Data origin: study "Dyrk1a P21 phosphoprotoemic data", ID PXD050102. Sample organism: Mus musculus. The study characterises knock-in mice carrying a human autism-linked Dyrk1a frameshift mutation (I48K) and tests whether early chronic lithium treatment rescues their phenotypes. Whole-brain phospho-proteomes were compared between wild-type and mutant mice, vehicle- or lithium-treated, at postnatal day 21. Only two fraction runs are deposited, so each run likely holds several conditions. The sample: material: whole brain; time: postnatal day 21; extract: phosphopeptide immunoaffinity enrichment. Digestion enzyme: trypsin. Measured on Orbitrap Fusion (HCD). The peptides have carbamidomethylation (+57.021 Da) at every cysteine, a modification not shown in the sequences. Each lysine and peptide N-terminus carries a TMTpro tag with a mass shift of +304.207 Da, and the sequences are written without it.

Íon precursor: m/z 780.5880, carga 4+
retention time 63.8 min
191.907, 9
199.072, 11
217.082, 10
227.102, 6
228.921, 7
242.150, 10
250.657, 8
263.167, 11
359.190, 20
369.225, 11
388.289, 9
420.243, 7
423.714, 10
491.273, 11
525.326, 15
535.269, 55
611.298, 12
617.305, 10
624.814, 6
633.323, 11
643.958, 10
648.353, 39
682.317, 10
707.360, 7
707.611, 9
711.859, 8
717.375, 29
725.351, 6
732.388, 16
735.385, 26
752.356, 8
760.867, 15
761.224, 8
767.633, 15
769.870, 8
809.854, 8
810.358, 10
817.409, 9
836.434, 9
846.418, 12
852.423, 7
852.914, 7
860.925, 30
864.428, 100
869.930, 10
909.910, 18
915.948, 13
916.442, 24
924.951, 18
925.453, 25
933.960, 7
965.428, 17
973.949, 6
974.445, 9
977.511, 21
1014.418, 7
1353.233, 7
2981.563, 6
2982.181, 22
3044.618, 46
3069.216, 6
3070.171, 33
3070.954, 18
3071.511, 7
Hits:
- DDISEIQSLAS(+79.97)DHS(+79.97)GRS(+79.97)HDRPPR, about even
- DDISEIQS(+79.97)LASDHS(+79.97)GRS(+79.97)HDRPPR, less likely
- DDISEIQS(+79.97)LAS(+79.97)DHSGRS(+79.97)HDRPPR, less likely
Organism: Mus musculus
Marked peaks, taking the likeliest candidate:
191.907, 9 <none>
199.072, 11 <none>
217.082, 10 <none>
227.102, 6 <none>
228.921, 7 <none>
242.150, 10 <none>
250.657, 8 <none>
263.167, 11 <y4^2+>
359.190, 20 <none>
369.225, 11 <y3>
388.289, 9 <none>
420.243, 7 <b1>
423.714, 10 <none>
491.273, 11 <none>
525.326, 15 <y4>
535.269, 55 <b2>
611.298, 12 <none>
617.305, 10 <none>
624.814, 6 <none>
633.323, 11 <none>
643.958, 10 <none>
648.353, 39 <b3>
682.317, 10 <y11-H3PO4^2+>
707.360, 7 <none>
707.611, 9 <none>
711.859, 8 <none>
717.375, 29 <b4-H2O>
725.351, 6 <none>
732.388, 16 <none>
735.385, 26 <b4>
752.356, 8 <none>
760.867, 15 <none>
761.224, 8 <none>
767.633, 15 <none>
769.870, 8 <none>
809.854, 8 <none>
810.358, 10 <none>
817.409, 9 <none>
836.434, 9 <a5>
846.418, 12 <b5-H2O>
852.423, 7 <none>
852.914, 7 <none>
860.925, 30 <none>
864.428, 100 <b5>
869.930, 10 <none>
909.910, 18 <none>
915.948, 13 <none>
916.442, 24 <none>
924.951, 18 <none>
925.453, 25 <none>
933.960, 7 <none>
965.428, 17 <none>
973.949, 6 <none>
974.445, 9 <none>
977.511, 21 <b6>
1014.418, 7 <none>
1353.233, 7 <none>
2981.563, 6 <none>
2982.181, 22 <none>
3044.618, 46 <none>
3069.216, 6 <none>
3070.171, 33 <none>
3070.954, 18 <none>
3071.511, 7 <none>